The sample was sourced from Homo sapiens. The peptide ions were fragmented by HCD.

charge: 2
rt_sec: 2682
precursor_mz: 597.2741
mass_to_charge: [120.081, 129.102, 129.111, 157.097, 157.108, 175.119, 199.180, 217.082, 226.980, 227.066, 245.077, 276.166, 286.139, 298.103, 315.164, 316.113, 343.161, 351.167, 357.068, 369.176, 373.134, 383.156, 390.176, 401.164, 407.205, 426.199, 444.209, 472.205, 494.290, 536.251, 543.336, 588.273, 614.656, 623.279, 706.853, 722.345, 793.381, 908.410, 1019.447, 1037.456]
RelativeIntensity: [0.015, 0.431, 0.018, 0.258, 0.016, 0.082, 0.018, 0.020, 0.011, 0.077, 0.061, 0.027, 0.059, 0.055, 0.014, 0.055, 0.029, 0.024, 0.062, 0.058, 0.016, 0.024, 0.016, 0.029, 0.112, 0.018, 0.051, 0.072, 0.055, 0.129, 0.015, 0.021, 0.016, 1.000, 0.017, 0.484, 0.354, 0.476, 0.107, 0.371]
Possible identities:
1. GVEDAVSEMTR (very strong)
Precursor mass error: -4.8 ppm | Intensity explained: 92% | Backbone bonds with an ion: 9 of 10 | Neutral mass: 1192.534 Da | Order not shown by the fragments: G1-V2
Labelled peaks:
- 129.102: a2
- 157.097: b2
- 157.108: y1-H2O
- 175.119: y1
- 217.082: int(SE)
- 227.066: int(ED-H2O)
- 245.077: int(ED)
- 276.166: y2
- 286.139: b3
- 298.103: int(EDA-H2O)
- 316.113: int(EDA)
- 383.156: b4-H2O
- 390.176: y3-NH3
- 401.164: b4
- 407.205: y3
- 444.209: a5
- 472.205: b5
- 536.251: y4
- 588.273: parent-H2O^2
- 623.279: y5
- 722.345: y6
- 793.381: y7
- 908.410: y8
- 1019.447: b10
- 1037.456: y9